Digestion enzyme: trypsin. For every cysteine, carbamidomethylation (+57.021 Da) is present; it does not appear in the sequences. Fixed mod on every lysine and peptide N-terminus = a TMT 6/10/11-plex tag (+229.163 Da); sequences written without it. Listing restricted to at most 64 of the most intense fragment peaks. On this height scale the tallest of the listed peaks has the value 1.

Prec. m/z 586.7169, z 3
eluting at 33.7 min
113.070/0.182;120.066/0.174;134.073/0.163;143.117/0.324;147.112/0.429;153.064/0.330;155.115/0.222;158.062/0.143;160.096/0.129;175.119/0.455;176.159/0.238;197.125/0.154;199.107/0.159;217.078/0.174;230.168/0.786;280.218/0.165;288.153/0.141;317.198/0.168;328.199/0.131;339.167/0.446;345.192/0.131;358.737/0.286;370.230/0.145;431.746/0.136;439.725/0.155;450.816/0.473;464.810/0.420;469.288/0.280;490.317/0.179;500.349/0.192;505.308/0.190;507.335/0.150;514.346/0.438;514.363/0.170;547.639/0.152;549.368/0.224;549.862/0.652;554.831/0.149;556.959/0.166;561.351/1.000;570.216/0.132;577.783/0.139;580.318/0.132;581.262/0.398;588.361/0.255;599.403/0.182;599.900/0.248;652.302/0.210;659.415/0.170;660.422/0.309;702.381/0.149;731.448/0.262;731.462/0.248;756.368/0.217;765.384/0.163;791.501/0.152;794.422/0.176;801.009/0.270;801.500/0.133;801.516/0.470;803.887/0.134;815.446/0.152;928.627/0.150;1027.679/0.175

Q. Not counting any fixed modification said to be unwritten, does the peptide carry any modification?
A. Modifications to report: none.

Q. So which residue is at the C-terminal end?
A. K (lysine).

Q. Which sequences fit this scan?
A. KEVLVAVANK [98%]

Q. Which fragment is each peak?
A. whole tag at 230.168; b2++ at 358.737; b4++ at 464.810; y2 at 490.317; b5++ at 514.346; b6++ at 549.862; y3 at 561.351; b7++ at 599.403; b7++ M+1 at 599.900; y4 at 660.422; y5 at 731.462; b4 at 928.627; b5 at 1027.679

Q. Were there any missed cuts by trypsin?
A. Missed sites: 1, after K1.

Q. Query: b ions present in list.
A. b2, b4, b5, b6 and b7.